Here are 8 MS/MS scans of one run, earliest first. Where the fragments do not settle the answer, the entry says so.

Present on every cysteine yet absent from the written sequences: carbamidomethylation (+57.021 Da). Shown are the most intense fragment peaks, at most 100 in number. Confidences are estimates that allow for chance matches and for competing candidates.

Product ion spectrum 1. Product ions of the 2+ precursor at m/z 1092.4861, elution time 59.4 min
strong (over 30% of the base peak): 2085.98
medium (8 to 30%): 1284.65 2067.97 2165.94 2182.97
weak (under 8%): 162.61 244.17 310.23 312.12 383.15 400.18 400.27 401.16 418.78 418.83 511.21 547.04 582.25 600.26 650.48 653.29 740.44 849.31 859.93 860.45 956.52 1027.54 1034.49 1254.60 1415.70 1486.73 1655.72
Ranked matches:
1) EAEAQAAMEQASEGS[+79.9663]LTRPK: 0.60
2) EAEAQAAMEQASEGSLT[+79.9663]RPK: 0.25
3) EAEAQAAMEQAS[+79.9663]EGSLTRPK: 0.10
Too few site-determining ions to place the modification firmly.
Marked peaks for the leading candidate: y2 244.17 | y3 400.27 | y15 1655.72 | b4 401.16 | b6 600.26 | y7-H3PO4 740.44 | y9-H3PO4 956.52 | y10-H3PO4 1027.54 | y12-H3PO4 1284.65 | y13-H3PO4 1415.70 | y14-H3PO4 1486.73 | b3-H2O 312.12 | b4-H2O 383.15 | b5-H2O 511.21 | b6-H2O 582.25 | b7-H2O 653.29 | internal AEAQ 400.18

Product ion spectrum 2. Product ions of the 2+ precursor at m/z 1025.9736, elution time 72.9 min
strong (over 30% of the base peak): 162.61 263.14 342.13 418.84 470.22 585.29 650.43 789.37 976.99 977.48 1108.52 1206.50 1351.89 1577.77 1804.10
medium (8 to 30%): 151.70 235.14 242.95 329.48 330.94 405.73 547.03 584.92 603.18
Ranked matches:
1) VYLPEDKPPPYS[+79.9663]PPEDK: 0.90
Matched intensity: 56%
Cleavages seen: 3 of 16
Marked peaks: y5 585.29 | y10 1206.50 | b2 263.14 | y4-H2O 470.22 | y10-H3PO4 1108.52 | y14-H3PO4 1577.77 | y14-H3PO4++ 789.37 | a2 235.14 | prec-H3PO4++ 976.99 | internal PED 342.13

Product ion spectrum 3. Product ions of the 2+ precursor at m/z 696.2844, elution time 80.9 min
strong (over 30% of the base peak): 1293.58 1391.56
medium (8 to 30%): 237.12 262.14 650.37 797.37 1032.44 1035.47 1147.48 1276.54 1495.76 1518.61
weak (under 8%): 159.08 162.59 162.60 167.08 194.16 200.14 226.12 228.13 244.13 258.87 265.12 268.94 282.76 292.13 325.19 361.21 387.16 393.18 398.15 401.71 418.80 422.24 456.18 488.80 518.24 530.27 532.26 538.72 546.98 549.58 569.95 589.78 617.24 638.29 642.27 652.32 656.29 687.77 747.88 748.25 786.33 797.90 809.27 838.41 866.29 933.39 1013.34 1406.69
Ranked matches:
1) DRDS[+79.9663]WGSFVDK: 0.99
Matched intensity: 37%
Cleavages seen: 5 of 10
Marked peaks: y2 262.14 | y3 361.21 | y7 838.41 | y10 1276.54 | b3 387.16 | y2-H2O 244.13 | y10-H3PO4++ 589.78 | b4-H3PO4 456.18 | b5-H3PO4 642.27 | b7-H3PO4 786.33 | b7-H2O 866.29 | b8-H3PO4 933.39 | b8-H2O 1013.34 | b9-H3PO4 1032.44 | b10-H3PO4 1147.48 | prec-NH3++ 687.77 | prec 1391.56 | internal GSF 292.13

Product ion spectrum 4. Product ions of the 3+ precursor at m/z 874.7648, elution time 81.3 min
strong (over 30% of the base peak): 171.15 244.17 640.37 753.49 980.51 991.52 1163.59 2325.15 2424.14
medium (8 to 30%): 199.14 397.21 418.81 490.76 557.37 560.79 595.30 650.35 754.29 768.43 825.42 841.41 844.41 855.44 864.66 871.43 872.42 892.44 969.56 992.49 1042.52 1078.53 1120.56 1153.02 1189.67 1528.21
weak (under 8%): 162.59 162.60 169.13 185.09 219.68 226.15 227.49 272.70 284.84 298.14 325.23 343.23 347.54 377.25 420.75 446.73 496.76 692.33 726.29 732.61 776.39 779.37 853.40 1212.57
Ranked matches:
1) VVPSLEQHSLVSQAS[+79.9663]PDQPEAVPK: 0.90
Matched intensity: 47%
Cleavages seen: 6 of 23
Marked peaks: y2 244.17 | y3 343.23 | y6 640.37 | y7 768.43 | y9 980.51 | y22 2424.14 | y22++ 1212.57 | b2 199.14 | y2-H2O 226.15 | y3-H2O 325.23 | y11-H3PO4 1120.56 | y11-H3PO4++ 560.79 | y22-H3PO4++ 1163.59 | a2 171.15 | internal PS 185.09 | internal PEA 298.14 | internal PEAV 397.21

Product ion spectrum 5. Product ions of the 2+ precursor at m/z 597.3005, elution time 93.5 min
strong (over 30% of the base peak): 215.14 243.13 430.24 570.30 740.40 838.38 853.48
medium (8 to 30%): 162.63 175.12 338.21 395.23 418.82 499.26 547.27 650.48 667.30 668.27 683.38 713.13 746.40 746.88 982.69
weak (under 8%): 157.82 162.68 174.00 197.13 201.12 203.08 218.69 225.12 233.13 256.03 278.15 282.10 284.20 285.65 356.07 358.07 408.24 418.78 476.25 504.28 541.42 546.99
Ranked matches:
1) ELLGLAS[+79.9663]PSAR: 0.99
Matched intensity: 68%
Cleavages seen: 5 of 10
Marked peaks: y1 175.12 | y4 430.24 | y6 668.27 | y8 838.38 | b2 243.13 | y5-H3PO4 499.26 | y6-H3PO4 570.30 | y6-H3PO4++ 285.65 | y7-H3PO4 683.38 | y8-H3PO4 740.40 | y9-H3PO4 853.48 | b2-H2O 225.12 | b3-H2O 338.21 | b4-H2O 395.23 | a2 215.14 | internal LLG 284.20

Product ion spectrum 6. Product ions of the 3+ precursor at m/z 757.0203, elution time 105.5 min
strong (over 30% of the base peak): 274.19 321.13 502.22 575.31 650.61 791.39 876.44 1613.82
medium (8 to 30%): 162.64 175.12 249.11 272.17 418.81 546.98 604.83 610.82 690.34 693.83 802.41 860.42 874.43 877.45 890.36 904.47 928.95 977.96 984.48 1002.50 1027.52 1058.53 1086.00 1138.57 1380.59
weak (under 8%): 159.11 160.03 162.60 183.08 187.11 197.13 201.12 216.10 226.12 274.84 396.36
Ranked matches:
1) VSQSSS[+79.9663]PLQHSFLTDVSDVR: 0.65
2) VSQS[+79.9663]SSPLQHSFLTDVSDVR: 0.25
3) VSQSS[+79.9663]SPLQHSFLTDVSDVR: 0.10
Too few site-determining ions to place the modification firmly.
Marked peaks for the leading candidate: y1 175.12 | y2 274.19 | y5 575.31 | y6 690.34 | y7 791.39 | y8 904.47 | y10 1138.57 | y14 1613.82 | y17++ 977.96 | b2 187.11 | y12-NH3++ 693.83 | y17-H3PO4++ 928.95 | a2 159.11 | internal SQ 216.10

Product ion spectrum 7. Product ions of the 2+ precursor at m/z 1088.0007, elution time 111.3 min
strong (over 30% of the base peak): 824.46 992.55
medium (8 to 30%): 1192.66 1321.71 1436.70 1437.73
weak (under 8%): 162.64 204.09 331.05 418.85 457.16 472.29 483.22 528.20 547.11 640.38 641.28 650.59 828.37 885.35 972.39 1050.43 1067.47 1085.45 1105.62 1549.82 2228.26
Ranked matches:
1) S[+79.9663]ASDNALDESLPAPSPAPSLR: 0.65
2) SAS[+79.9663]DNALDESLPAPSPAPSLR: 0.35
Too few site-determining ions to place the modification firmly.
Marked peaks for the leading candidate: y4 472.29 | y6 640.38 | y8 824.46 | y10 992.55 | y11 1105.62 | y12 1192.66 | y13 1321.71 | y15 1549.82 | b5-H3PO4 457.16 | b6-H3PO4 528.20 | b7-H3PO4 641.28 | b9-H3PO4 885.35 | b10-H3PO4 972.39

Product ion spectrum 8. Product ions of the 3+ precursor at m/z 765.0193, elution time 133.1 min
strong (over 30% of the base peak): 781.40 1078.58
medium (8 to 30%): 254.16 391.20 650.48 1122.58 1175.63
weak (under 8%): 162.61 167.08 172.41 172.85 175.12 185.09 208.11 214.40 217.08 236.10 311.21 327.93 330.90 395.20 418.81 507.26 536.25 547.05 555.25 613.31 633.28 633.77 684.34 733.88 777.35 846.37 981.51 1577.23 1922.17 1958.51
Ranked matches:
1) RPS[+79.9663]VSLGSSS[+79.9663]PPSLPAFAGYR: 0.25
2) RPSVS[+79.9663]LGSSS[+79.9663]PPSLPAFAGYR: 0.25
3) RPS[+79.9663]VSLGS[+79.9663]SSPPSLPAFAGYR: 0.10
4) RPSVS[+79.9663]LGS[+79.9663]SSPPSLPAFAGYR: 0.10
Too few site-determining ions to place the modification firmly.
Marked peaks for the leading candidate: y1 175.12 | y3 395.20 | y5 613.31 | y6 684.34 | y7 781.40 | y7++ 391.20 | y9 981.51 | y10 1078.58 | y11 1175.63 | b2 254.16 | b7 777.35 | b8-H2O 846.37 | internal PS-H2O 167.08 | internal PS 185.09

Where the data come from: This one is from Carassius carassius. Sample conditions: material: brain; extract: phosphopeptides (TiO2 enrichment). Digestion enzyme: trypsin. Acquired on Q Exactive.